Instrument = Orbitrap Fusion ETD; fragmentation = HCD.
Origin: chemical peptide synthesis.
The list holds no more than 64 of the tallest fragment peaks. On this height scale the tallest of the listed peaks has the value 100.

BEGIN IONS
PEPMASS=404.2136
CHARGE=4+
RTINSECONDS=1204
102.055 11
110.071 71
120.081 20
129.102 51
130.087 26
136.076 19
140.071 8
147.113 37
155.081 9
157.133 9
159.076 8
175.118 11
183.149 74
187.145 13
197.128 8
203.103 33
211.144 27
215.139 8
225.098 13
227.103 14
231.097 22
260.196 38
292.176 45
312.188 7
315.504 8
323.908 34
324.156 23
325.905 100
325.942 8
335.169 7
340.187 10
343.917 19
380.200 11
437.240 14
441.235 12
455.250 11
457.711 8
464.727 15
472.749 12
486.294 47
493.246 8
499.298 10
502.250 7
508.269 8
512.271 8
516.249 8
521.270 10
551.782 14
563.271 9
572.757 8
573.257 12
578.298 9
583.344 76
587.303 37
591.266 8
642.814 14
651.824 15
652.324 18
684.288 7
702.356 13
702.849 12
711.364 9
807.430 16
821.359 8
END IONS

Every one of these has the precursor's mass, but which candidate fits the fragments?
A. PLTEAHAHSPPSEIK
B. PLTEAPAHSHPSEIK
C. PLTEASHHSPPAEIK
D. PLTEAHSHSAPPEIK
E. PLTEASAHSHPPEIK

Chosen: E (PLTEASAHSHPPEIK).

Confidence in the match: 0.99
Ions assigned: 583.34 is y5 | 183.15 is a2 | 110.07 is imm. H | 129.10 is y1-18 | 486.29 is y4 | 292.18 is y5(2+) | 260.20 is y2 | 587.30 is y11(2+) | 147.11 is y1 | 203.10 is internal TE-28 | 211.14 is b2 | 130.09 is y1-17 | 324.16 is internal PPE | 231.10 is internal TE | 652.32 is b7-18 | 651.82 is y12(2+) | 642.81 is y12-18(2+) | 227.10 is internal PE | 551.78 is y10(2+) | 437.24 is internal PPEI | 702.36 is y13(2+) | 187.15 is internal LT-28 | 225.10 is internal HS | 472.75 is y8(2+) | 441.24 is b4 | 702.85 is y13(2+)+i | 102.06 is imm. E | 340.19 is internal PEI | 578.30 is y11-18(2+) | 159.08 is internal AS | 508.27 is y9(2+) | 512.27 is b5 | 315.50 is y8(3+) | 197.13 is internal LT-18 | 516.25 is b10(2+) | 215.14 is internal LT | 312.19 is b3